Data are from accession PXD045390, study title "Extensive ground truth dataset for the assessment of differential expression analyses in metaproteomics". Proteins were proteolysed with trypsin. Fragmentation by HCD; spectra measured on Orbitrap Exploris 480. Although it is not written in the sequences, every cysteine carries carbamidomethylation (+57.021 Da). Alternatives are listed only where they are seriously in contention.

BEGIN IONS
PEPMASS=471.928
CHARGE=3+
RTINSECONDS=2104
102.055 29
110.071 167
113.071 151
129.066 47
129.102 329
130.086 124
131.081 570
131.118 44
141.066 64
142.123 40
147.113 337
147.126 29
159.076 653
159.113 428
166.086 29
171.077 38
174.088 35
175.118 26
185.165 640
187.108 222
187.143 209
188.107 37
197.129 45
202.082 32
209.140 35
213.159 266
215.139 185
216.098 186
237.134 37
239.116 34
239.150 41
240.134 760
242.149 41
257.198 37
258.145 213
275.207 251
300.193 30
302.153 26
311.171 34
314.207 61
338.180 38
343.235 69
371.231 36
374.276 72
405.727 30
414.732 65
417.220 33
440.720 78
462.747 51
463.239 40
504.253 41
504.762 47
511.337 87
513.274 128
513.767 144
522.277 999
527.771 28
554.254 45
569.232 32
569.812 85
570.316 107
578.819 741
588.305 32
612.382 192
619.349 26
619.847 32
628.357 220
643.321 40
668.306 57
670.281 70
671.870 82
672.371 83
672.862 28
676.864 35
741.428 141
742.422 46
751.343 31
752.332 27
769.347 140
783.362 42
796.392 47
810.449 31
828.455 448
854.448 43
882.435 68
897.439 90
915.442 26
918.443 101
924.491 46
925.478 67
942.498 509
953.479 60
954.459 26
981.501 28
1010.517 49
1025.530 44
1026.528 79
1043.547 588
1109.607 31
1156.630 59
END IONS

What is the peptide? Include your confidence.
1) ASVITNSETHVKK 99%

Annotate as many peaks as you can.
147.113 y1
275.207 y2
374.276 y3
511.337 y4
612.382 y5
741.428 y6
828.455 y7
414.732 y7++
942.498 y8
1043.547 y9
522.277 y9++
1156.630 y10
578.819 y10++
628.357 y11++
671.870 y12++
159.076 b2
258.145 b3
371.231 b4
129.102 y1-H2O
130.086 y1-NH3
257.198 y2-H2O
810.449 y7-H2O
405.727 y7-H2O++
924.491 y8-H2O
925.478 y8-NH3
462.747 y8-H2O++
463.239 y8-NH3++
1025.530 y9-H2O
1026.528 y9-NH3
513.274 y9-H2O++
513.767 y9-NH3++
569.812 y10-H2O++
619.349 y11-H2O++
141.066 b2-H2O
240.134 b3-H2O
131.081 a2
343.235 a4
159.113 int. SV-CO
174.088 int. NS-CO
185.165 int. VI-CO
187.108 int. SV
187.143 int. IT-CO
197.129 int. IT-H2O
202.082 int. NS
209.140 int. HV-CO
213.159 int. VI
215.139 int. IT
216.098 int. TN
237.134 int. HV
239.116 int. TH
300.193 int. SVI
314.207 int. VIT
338.180 int. THV
102.055 immonium E
110.071 immonium H
570.316 y10-H2O++ iso1
619.847 y11-H2O++ iso1
672.371 y12++ iso1

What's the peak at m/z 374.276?
That's y3 at m/z 374.276, in other words the last 3 residues (VKK), charge 1+.

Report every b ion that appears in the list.
b2, b3 and b4.

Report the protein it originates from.
Alcohol dehydrogenase 2 (RL3344, Q1MDZ6, Rhizobium johnstonii), residues 157 to 169; it is shared, with other genes numbering 15.